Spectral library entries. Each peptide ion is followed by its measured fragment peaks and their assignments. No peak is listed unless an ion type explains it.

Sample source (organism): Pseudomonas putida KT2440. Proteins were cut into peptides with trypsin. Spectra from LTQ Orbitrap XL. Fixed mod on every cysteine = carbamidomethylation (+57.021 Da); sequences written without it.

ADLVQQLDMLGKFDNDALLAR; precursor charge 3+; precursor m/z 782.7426
300.154  999 = b3+
399.226  99 = b4+
543.359  203 = y5+
610.321  187 = y11++
732.388  50 = y13++
772.436  106 = y7+
789.901  193 = y14++
846.439  266 = y15++
887.457  175 = y8+
901.953  186 = y16-NH3++
910.475  298 = y16++
965.497  122 = y17-H2O++
965.990  710 = y17-NH3++
974.503  468 = y17++
1024.026  182 = y18++
1024.533  261 = y18++ M+1
1034.520  481 = y9+
1219.640  389 = y11+
1332.728  86 = y12+
Match confidence: 99%

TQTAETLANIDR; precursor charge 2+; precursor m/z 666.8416
173.092  153 = TA internal
175.119  267 = y1+
201.087  376 = AE internal
230.114  925 = b2+
588.309  213 = y5+
701.390  68 = y6+
802.446  404 = y7+
931.486  330 = y8+
1002.531  362 = y9+
1103.571  999 = y10+
Match confidence: 99%

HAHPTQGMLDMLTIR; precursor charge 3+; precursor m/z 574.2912
175.119  135 = y1+
209.104  94 = b2+
263.630  40 = b5-H2O++
327.659  76 = b6-H2O++
328.152  513 = b3-H2O+
346.161  174 = b3+
365.175  999 = b7++
389.251  151 = y3+
502.335  247 = y4+
544.748  74 = b10++
633.373  475 = y5+
729.342  234 = b7+
748.400  666 = y6+
860.377  116 = b8+
861.491  400 = y7+
1049.554  213 = y9+
Match confidence: 99%